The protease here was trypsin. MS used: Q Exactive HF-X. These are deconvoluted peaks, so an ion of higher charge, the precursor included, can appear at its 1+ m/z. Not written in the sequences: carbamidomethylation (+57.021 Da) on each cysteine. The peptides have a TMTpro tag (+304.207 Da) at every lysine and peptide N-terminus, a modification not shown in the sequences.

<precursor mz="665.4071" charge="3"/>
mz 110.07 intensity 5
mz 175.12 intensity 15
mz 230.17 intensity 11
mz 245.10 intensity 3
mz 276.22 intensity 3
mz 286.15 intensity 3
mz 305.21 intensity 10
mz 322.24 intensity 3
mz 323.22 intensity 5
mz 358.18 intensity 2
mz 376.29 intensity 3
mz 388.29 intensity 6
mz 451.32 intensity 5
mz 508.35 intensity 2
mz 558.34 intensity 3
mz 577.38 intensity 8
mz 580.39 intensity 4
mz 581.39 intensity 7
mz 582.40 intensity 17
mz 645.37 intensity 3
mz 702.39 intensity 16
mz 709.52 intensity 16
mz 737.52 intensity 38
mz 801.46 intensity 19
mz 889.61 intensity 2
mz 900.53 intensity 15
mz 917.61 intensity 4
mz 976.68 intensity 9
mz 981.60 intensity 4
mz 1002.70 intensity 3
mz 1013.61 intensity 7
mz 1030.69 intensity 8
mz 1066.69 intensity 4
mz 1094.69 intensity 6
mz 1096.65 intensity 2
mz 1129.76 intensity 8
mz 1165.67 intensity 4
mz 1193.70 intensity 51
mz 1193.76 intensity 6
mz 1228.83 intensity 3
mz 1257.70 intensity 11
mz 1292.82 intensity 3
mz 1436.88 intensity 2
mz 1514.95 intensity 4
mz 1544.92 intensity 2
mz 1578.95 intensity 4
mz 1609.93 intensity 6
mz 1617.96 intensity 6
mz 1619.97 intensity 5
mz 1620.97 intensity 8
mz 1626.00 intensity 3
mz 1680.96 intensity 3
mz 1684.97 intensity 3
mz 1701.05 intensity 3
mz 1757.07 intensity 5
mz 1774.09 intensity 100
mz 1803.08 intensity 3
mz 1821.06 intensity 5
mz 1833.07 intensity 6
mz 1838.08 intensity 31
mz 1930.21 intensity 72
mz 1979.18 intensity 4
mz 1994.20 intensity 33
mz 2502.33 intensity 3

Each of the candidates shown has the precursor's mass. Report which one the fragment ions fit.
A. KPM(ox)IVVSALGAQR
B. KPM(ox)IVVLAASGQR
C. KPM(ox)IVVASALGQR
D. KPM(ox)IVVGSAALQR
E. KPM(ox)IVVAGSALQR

Answer: D
b and y ion matches: 12 for A, 11 for B, 11 for C, 15 for D and 12 for E.

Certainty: 0.99
Interpreted peaks:
* 175.12 = y1
* 286.15 = y2-NH3
* 305.21 = intact tag
* 358.18 = int PM(ox)I
* 558.34 = y5
* 645.37 = y6
* 702.39 = y7
* 709.52 = a1
* 737.52 = b1
* 801.46 = y8
* 900.53 = y9
* 917.61 = b3-CH4SO
* 981.60 = b3
* 1013.61 = y10
* 1030.69 = b4-CH4SO
* 1066.69 = a4
* 1094.69 = b4
* 1096.65 = y11-CH4SO
* 1129.76 = b5-CH4SO
* 1193.70 = y12-CH4SO
* 1193.76 = b5
* 1228.83 = b6-CH4SO
* 1257.70 = y12
* 1292.82 = b6
* 1436.88 = b8
* 1514.95 = b10-CH4SO
* 1578.95 = b10
* 1803.08 = b12-NH3
* 1994.20 = precursor